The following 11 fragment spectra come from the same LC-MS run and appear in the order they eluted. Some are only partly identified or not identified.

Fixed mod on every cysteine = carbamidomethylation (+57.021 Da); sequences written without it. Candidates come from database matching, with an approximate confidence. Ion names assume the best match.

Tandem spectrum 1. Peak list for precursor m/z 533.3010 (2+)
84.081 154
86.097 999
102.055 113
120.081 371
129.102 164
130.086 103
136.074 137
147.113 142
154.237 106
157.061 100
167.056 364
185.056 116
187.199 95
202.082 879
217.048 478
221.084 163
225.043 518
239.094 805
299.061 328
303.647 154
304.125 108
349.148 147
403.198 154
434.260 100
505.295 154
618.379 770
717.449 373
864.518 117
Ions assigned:
m/z 84.081: K-NH3 immonium
m/z 86.097: L/I immonium
m/z 120.081: F immonium
m/z 129.102: y1-H2O
m/z 130.086: y1-NH3
m/z 147.113: y1
m/z 185.056: b2-NH3
m/z 202.082: b2
m/z 349.148: b3
m/z 434.260: y4
m/z 505.295: y5
m/z 618.379: y6
m/z 717.449: y7
m/z 864.518: y8
Candidate: SNFVLASSLK
Est. probability: 99%
Not ruled out: none close

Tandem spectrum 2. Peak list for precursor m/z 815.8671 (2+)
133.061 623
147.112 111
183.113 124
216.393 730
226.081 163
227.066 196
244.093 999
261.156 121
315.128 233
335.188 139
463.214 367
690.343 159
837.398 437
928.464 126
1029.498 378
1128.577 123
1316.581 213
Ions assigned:
m/z 147.112: y1
m/z 226.081: b2-H2O
m/z 227.066: b2-NH3
m/z 244.093: b2
m/z 261.156: y2
m/z 315.128: b3
m/z 463.214: y4
m/z 690.343: y6
m/z 837.398: y7
Candidate: DQATNTYFNISDNK
Est. probability: 99%
Not ruled out: none close

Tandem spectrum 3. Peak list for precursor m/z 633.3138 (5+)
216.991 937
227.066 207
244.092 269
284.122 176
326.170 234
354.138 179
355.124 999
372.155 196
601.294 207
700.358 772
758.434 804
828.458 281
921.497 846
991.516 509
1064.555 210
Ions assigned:
m/z 227.066: b2-NH3
m/z 244.092: b2
m/z 284.122: int. PGE
m/z 354.138: b3-H2O
m/z 355.124: b3-NH3
m/z 372.155: b3
m/z 601.294: y5
m/z 700.358: y6
m/z 828.458: y7
m/z 991.516: y8
Candidate: QDQVPGETFASHDRIEVYVYKVENNPK
Est. probability: 60%
Not ruled out: anything else (prob. 40%)

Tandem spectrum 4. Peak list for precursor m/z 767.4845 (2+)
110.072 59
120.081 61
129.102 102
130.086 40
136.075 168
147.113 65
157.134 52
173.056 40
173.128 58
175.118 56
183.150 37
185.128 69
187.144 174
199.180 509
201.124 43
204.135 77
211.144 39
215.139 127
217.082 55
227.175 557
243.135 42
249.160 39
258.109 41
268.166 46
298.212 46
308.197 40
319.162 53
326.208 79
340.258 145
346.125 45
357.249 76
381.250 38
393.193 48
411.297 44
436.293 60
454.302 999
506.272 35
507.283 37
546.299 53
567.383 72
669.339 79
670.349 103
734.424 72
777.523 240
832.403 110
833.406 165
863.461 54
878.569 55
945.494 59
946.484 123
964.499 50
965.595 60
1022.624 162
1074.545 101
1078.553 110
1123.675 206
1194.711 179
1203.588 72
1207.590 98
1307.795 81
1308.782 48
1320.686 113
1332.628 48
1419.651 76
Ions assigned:
m/z 129.102: y1-H2O
m/z 130.086: y1-NH3
m/z 147.113: y1
m/z 157.134: int. LA-CO
m/z 183.150: int. PI-CO
m/z 185.128: int. LA
m/z 199.180: a2
m/z 211.144: int. PI
m/z 227.175: b2
m/z 298.212: int. ILA
m/z 308.197: int. LPP
m/z 340.258: b3
m/z 357.249: y3
m/z 411.297: b4
m/z 436.293: y4-H2O
m/z 454.302: y4
m/z 567.383: y5
m/z 777.523: y7
m/z 878.569: y8
m/z 965.595: y9
m/z 1022.624: y10
m/z 1123.675: y11
m/z 1194.711: y12
m/z 1307.795: y13
Candidate: LILATGSTPILPPIK
Est. probability: 99%
Not ruled out: none close
Apparently also in the isolation window: TILENTEFGLELR (2+), giving y1 175.118, b2 215.139, y6 734.424, y7 863.461, y9 1078.553, y10 1207.590, y11 1320.686

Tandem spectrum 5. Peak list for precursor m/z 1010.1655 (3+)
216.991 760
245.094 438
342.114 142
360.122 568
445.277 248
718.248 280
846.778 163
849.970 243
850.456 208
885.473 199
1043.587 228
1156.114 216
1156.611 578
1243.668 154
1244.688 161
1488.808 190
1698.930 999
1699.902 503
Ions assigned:
m/z 245.094: int. PM[Oxidation]
m/z 360.122: int. DPM[Oxidation]
m/z 445.277: y4
m/z 718.248: b6
m/z 849.970: y16^2
m/z 885.473: y17^2
m/z 1156.114: y22^2
m/z 1156.611: y22^2 M+1
m/z 1243.668: y11
m/z 1488.808: y14
m/z 1698.930: y16
Candidate: WGDPM[Oxidation]DPETTLAPLSSAEAKEEVLGQIK
Est. probability: 60%
Not ruled out: anything else (prob. 40%)

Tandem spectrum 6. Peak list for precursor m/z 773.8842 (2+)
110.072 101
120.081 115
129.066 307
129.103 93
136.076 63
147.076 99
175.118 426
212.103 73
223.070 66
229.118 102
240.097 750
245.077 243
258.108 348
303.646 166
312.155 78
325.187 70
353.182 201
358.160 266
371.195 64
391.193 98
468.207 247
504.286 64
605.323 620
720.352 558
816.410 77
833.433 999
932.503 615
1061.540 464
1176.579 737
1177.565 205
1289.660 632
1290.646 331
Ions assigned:
m/z 175.118: y1
m/z 229.118: int. LD
m/z 240.097: b2-H2O
m/z 245.077: int. DE
m/z 258.108: b2
m/z 353.182: b3-H2O
m/z 358.160: int. LDE
m/z 371.195: b3
m/z 391.193: y3
m/z 468.207: b4-H2O
m/z 504.286: y4
m/z 605.323: y5
m/z 720.352: y6
m/z 816.410: y7-NH3
m/z 833.433: y7
m/z 932.503: y8
m/z 1061.540: y9
m/z 1176.579: y10
m/z 1289.660: y11
Candidate: EQLDEVLDTLTDR
Est. probability: 99%
Not ruled out: none close

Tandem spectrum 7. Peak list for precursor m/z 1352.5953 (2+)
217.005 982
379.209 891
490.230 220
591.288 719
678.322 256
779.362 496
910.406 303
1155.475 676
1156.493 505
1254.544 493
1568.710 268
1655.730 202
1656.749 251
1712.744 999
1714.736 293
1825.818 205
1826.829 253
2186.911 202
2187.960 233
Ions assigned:
m/z 379.209: y3
m/z 591.288: y5
m/z 678.322: y6
m/z 779.362: y7
m/z 910.406: y8
m/z 1155.475: y10
m/z 1254.544: y11
m/z 1568.710: y14
m/z 1655.730: y15
m/z 1712.744: y16
m/z 1825.818: y17
m/z 1826.829: y17 M+1
m/z 2186.911: y20
Candidate: MGTDISCNLGSTNVVNMMTSPDFGR
Est. probability: 90%
Not ruled out: none close

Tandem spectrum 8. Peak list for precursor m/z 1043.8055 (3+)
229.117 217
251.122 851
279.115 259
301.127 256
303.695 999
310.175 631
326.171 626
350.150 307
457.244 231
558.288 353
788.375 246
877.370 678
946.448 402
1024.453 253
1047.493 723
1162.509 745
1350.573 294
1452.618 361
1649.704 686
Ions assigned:
m/z 229.117: int. DI
m/z 251.122: a2
m/z 279.115: b2
m/z 310.175: y2
m/z 326.171: int. PDI
m/z 350.150: b3
m/z 457.244: y3
m/z 558.288: y4
m/z 788.375: y6
m/z 877.370: b8
m/z 946.448: y8
m/z 1024.453: b9
m/z 1047.493: y9
m/z 1162.509: y10
m/z 1350.573: y12
m/z 1649.704: y15
Candidate: MFASDPDIFVLDEPTTGMDTGTTETFYK
Est. probability: 90%
Not ruled out: none close

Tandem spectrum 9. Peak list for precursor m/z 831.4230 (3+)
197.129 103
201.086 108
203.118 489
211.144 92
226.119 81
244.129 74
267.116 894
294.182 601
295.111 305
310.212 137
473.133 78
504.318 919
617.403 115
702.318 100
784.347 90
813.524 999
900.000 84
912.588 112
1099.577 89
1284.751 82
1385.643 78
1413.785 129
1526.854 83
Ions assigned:
m/z 197.129: int. VP
m/z 201.086: int. AE
m/z 211.144: int. LP
m/z 244.129: int. DK
m/z 267.116: a2
m/z 294.182: y2
m/z 295.111: b2
m/z 310.212: int. PVL
m/z 504.318: y4
m/z 617.403: y5
m/z 813.524: y7
m/z 912.588: y8
m/z 1099.577: y20^2
m/z 1284.751: y11
m/z 1413.785: y12
m/z 1526.854: y13
Candidate: M[Oxidation]FGDDLAAEIEEDKVPVLPIFK
Est. probability: 90%
Not ruled out: none close

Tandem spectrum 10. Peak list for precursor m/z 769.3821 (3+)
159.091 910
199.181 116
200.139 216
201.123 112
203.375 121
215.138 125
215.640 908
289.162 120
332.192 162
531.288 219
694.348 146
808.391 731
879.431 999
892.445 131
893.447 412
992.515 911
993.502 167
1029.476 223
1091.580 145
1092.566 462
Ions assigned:
m/z 159.091: W immonium
m/z 200.139: a2
m/z 215.138: int. LT
m/z 289.162: y2
m/z 531.288: y4
m/z 694.348: y5
m/z 808.391: y6
m/z 879.431: y7
m/z 992.515: y8
m/z 1029.476: b9
m/z 1091.580: y9
Candidate: NLTTQQVEDWVIANYLENR
Est. probability: 90%
Not ruled out: none close

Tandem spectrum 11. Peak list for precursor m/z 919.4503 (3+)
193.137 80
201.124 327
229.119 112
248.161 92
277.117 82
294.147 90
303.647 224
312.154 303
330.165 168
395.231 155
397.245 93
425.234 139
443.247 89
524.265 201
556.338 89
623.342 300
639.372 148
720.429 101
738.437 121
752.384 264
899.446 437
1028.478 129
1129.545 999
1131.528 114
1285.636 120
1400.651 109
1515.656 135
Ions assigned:
m/z 201.124: a2
m/z 229.119: b2
m/z 248.161: y2
m/z 277.117: int. EF
m/z 312.154: b3-H2O
m/z 330.165: b3
m/z 395.231: y3
m/z 425.234: b4-H2O
m/z 443.247: b4
m/z 524.265: y4
m/z 556.338: b5
m/z 623.342: y5
m/z 639.372: b6-H2O
m/z 738.437: b7-H2O
m/z 752.384: y6
m/z 899.446: y7
m/z 1028.478: y8
m/z 1129.545: y9
m/z 1285.636: y11
m/z 1400.651: y12
m/z 1515.656: y13
Candidate: EVTLLTVEQDIDDGVTEFEVEFTK
Est. probability: 99%
Not ruled out: none close

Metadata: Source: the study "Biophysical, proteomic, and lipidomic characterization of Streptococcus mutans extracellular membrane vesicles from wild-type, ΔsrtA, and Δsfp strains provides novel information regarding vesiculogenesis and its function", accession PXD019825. Source species: Streptococcus mutans serotype C. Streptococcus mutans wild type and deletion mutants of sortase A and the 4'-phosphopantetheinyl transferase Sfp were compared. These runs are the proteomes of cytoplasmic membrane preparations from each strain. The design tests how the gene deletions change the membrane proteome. Digestion was done with trypsin. The instrument in this experiment was Q Exactive HF.